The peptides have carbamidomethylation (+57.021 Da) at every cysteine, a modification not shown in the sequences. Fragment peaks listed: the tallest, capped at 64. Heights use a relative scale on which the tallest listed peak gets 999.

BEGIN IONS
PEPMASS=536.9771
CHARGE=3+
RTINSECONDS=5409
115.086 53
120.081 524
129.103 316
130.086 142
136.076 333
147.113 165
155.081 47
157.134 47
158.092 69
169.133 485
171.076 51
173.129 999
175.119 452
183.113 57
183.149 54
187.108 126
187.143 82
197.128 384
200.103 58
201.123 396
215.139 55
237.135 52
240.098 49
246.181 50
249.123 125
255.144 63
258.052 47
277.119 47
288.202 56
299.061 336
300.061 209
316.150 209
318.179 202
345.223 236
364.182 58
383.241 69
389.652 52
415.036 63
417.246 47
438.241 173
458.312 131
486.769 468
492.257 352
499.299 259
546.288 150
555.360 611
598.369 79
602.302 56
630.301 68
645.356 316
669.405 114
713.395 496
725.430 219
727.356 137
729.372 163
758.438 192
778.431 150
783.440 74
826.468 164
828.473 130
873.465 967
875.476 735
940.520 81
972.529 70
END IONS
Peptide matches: {"RLTQVDLNNPIAVR": "99%"}
PTMs: none
Molecular formula: C69H121N23O21
Share of listed intensity explained: 21%
Bond coverage: 9 of 13
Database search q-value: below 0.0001
Organism: Mus musculus
Measured neutral mass: 1607.909 Da
Residues the ladder does not order: R1-Q4, A12-V13
Peaks accounted for: {"y1+": 175.12, "y3+": 345.22, "y4+": 458.31, "y5+": 555.36, "y6+": 669.41, "y7+": 783.44, "b4+": 499.30, "b5+": 598.37, "b6+": 713.40, "b7+": 826.47, "b8+": 940.52, "y1-NH3+": 158.09}
Probably co-isolated: TVDLVELER [z=2] - b2+ 201.12, b3+ 316.15, y3+ 417.25, y4+ 546.29, y5+ 645.36, y6+ 758.44, y7+ 873.47, y8+ 972.53

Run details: Sample origin: Mus musculus. Conditions of this sample: material: inferior vena cava tissue; time: postoperative day 7. Proteins were proteolysed with trypsin. Note that the instrument was Q Exactive HF.